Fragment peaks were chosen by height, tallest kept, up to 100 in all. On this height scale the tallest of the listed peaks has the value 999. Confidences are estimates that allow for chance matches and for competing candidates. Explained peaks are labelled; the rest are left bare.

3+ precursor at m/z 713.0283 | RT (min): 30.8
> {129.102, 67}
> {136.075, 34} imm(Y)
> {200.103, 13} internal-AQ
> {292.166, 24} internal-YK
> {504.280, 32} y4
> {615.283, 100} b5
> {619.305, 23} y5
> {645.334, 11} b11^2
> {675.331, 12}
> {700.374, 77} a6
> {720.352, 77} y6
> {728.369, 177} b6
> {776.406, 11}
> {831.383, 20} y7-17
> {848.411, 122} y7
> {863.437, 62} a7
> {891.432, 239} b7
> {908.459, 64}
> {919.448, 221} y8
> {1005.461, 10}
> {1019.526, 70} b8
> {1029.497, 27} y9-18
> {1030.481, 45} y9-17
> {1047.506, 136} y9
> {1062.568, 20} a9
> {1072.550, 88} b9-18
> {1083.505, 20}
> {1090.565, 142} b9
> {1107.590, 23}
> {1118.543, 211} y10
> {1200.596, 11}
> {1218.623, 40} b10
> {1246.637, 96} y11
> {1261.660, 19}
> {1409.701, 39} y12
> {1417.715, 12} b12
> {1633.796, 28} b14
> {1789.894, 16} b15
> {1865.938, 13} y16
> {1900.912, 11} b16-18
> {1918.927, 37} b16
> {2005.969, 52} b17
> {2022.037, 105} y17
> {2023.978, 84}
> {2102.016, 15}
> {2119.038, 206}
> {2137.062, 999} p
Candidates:
- DRNTQIYKAQAQTDRESL: confident
PTMs: none | Calculated mass: 2136.0560 Da | Precursor error: +3.3 ppm | Cleavages seen: 15 of 17 | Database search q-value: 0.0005 | Source protein: HLA class I histocompatibility antigen, B alpha chain (HLA-B, P01889) | Residues: 85-102 | Protein's organism: Homo sapiens | Neutral mass: 2136.063 Da

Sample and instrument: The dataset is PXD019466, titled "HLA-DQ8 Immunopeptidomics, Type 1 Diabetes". The sample was sourced from Homo sapiens. Sample details: material: B lymphoblastoid cells (EBV-transformed), HLA-DQ8 immunopurified peptides; extract: anti-HLA-DQ immunoaffinity, acid elution. Digestion enzyme: none used. Measured on Orbitrap Fusion.